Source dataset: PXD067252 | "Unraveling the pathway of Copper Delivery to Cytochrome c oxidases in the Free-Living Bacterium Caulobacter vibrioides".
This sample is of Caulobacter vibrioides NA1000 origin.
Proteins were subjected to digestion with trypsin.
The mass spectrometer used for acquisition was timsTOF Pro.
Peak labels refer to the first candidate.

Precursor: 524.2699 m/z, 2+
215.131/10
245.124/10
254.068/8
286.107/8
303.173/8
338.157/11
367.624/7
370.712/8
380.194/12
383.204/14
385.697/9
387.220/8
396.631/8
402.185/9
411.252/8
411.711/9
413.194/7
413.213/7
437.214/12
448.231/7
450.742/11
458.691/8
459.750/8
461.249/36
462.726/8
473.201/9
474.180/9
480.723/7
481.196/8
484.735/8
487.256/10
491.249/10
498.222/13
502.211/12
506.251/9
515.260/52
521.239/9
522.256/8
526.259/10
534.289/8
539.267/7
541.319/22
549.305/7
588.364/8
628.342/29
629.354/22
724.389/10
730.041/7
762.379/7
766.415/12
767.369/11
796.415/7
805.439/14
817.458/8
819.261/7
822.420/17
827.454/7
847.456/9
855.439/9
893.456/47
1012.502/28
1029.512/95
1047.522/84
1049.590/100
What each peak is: {"b8++": 380.19, "y6++": 383.20, "b5-H2O": 402.19, "y7++": 411.71, "b9++": 437.21, "y4": 515.26, "y5": 628.34, "y7": 822.42, "y8": 893.46}
Likeliest peptide: GPAGHIEPNR 98%
Molecular formula: C44H70N16O14
Monoisotopic mass: 1046.5257 Da
Matched intensity: 20%
Observed mass: 1046.525 Da